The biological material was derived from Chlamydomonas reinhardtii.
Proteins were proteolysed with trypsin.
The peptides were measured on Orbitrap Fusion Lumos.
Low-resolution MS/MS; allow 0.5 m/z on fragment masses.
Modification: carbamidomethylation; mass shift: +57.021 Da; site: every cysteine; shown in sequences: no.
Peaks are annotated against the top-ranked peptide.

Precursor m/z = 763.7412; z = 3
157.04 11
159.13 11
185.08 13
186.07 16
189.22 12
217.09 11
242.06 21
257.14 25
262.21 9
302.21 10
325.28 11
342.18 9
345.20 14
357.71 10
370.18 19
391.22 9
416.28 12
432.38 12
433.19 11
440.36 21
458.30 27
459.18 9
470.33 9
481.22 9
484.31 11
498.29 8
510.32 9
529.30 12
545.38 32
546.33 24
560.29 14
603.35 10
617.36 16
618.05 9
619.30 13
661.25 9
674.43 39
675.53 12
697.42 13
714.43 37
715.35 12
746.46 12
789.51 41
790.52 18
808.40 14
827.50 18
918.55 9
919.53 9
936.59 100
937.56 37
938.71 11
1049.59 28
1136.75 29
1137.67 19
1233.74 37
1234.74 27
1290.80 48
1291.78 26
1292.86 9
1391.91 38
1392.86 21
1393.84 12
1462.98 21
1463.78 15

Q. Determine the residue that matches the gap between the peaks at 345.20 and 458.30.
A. Measured gap 113.10 versus residue mass 113.08: a match to leucine or isoleucine (L/I).

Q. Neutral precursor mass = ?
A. Applying (m/z − 1.00728) × 3 yields 2288.202 Da.

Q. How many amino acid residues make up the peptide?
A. Residues: 21.

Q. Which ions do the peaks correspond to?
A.
189.22: a2
217.09: b2
345.20: b3
357.71: b7^2
432.38: y3
440.36: b4-H2O
458.30: b4
459.18: b4+i
545.38: y4
617.36: y10^2
674.43: y5
675.53: y5+i
697.42: b7-NH3
714.43: b7
715.35: b7+i
789.51: y6
790.52: y6+i
808.40: b16^2
827.50: b8
918.55: y7-H2O
919.53: y7-NH3
936.59: y7
937.56: y7+i
1049.59: y8
1136.75: y9
1137.67: y9+i
1233.74: y10
1234.74: y10+i
1290.80: y11
1291.78: y11+i
1391.91: y12
1392.86: y12+i
1462.98: y13
1463.78: y13+i

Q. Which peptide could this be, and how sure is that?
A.
- SEKIAGQLATGPSIFDELREK: near certain, 99%

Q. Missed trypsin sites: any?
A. The sequence shows 2: after K3 and R19.

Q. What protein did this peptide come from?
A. Uncharacterized protein (CHLRE_03g167400v5, A0A2K3DWT8), residues 134 to 154.